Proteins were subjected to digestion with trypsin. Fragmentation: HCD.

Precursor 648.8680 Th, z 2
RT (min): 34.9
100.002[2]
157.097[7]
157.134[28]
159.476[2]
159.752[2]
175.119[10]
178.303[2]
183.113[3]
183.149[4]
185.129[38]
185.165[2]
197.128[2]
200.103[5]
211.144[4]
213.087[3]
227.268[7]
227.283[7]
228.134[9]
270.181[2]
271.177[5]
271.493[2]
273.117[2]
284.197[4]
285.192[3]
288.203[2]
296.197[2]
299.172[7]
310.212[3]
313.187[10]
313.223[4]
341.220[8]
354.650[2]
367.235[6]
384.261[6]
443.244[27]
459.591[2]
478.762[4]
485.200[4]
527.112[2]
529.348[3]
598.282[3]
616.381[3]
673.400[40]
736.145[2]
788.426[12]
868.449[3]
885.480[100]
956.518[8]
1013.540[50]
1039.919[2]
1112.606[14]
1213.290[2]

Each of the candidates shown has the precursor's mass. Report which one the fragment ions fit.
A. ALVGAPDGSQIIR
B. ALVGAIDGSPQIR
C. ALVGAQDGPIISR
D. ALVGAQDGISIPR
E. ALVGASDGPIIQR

A

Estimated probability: 0.99
Fragment annotation:
* 175.119 = y1
* 288.203 = y2
* 529.348 = y4
* 616.381 = y5
* 673.400 = y6
* 788.426 = y7
* 885.480 = y8
* 443.244 = y8^2+
* 956.518 = y9
* 478.762 = y9^2+
* 1013.540 = y10
* 1112.606 = y11
* 185.129 = b2
* 284.197 = b3
* 341.220 = b4
* 271.177 = y2-NH3
* 384.261 = y3-NH3
* 868.449 = y8-NH3
* 157.134 = a2
* 313.223 = a4
* 157.097 = VG internal
* 213.087 = PD internal
* 228.134 = VGA internal
* 270.181 = LVG internal
* 273.117 = GSQ internal
* 485.200 = PDGSQ internal
* 598.282 = PDGSQI internal